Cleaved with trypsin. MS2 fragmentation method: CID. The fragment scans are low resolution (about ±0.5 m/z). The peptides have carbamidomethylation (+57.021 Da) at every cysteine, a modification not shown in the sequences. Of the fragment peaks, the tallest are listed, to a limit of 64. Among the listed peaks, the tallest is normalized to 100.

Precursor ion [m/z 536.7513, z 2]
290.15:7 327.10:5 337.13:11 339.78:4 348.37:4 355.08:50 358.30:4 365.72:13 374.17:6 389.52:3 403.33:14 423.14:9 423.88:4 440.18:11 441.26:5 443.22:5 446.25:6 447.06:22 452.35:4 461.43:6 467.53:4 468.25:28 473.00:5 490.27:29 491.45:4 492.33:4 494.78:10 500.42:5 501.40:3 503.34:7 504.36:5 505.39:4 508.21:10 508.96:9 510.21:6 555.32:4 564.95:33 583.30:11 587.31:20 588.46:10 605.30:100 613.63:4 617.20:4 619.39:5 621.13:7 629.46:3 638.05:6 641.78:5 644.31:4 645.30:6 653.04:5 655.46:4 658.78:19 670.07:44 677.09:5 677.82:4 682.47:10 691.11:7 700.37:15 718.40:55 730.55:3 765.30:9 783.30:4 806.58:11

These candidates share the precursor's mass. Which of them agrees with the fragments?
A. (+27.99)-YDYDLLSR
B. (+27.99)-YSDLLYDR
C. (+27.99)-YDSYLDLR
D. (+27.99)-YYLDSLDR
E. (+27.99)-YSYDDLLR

D.

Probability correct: 85%
Peak annotations:
mz,ion
290.15,y2
403.33,y3
490.27,y4
605.30,y5
718.40,y6
355.08,b2
468.25,b3
583.30,b4
783.30,b6
587.31,y5-H2O
700.37,y6-H2O
337.13,b2-H2O
765.30,b6-H2O
327.10,a2
440.18,a3
491.45,y4 isotope
588.46,y5-H2O isotope